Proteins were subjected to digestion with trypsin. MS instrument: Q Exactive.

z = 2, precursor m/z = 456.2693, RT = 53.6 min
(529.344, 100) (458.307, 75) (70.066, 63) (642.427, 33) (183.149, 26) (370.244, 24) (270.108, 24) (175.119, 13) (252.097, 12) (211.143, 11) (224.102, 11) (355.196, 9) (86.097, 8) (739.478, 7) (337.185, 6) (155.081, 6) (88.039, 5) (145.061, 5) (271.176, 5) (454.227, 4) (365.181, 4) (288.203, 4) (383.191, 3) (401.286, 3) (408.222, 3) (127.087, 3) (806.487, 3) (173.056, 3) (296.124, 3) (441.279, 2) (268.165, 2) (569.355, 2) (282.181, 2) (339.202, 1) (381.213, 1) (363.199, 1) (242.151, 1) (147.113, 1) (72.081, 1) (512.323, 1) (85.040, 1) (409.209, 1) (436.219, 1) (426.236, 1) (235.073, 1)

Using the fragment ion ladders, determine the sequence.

Precursor m/z 456.2693, charge 2+, neutral mass 910.524 Da.

y ladder as read from the C-terminus, with water plus a proton (19.018) as the base:
y1 175.119: +156.101 = R
y2 288.203: +113.084 = L/I
y3 401.286: +113.083 = L/I
y4 458.307: +57.021 = G
y5 529.344: +71.037 = A
y6 642.427: +113.083 = L/I
y7 739.478: +97.051 = P
Subtract the last y ion from the whole peptide (MH+): 172.05 = possibly D + G (order not shown)

b series, N-terminal residue first, counted from a proton (1.007):
b2 173.056: +172.049 = possibly D + G (order not shown)
b3 270.108: +97.052 = P
b4 383.191: +113.083 = L/I
b5 454.227: +71.036 = A

Reading, N- to C-terminus: [gap 172.049]PLAGLLR (unresolved stretches are given as masses). Any L could be I.

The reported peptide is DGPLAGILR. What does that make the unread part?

DG weighs 172.048, for the gap of 172.049.
The whole peptide comes to 910.524 Da, against 910.524 measured.

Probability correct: 99%
Peak labels: P immonium = 70.066, L/I immonium = 86.097, a1 = 88.039, int GP-CO = 127.087, a2 = 145.061, int GP = 155.081, b2 = 173.056, y1 = 175.119, int PL-CO = 183.149, int PL = 211.143, int LAG = 242.151, b3-H2O = 252.097, int GPL = 268.165, b3 = 270.108, y2-NH3 = 271.176, int PLA = 282.181, y2 = 288.203, int GPLA = 339.202, a4 = 355.196, b4-H2O = 365.181, y7^2+ = 370.244, b4 = 383.191, y3 = 401.286, a5 = 426.236, b5-H2O = 436.219, y4-NH3 = 441.279, b5 = 454.227, y4 = 458.307, y5 = 529.344, y6 = 642.427, y7 = 739.478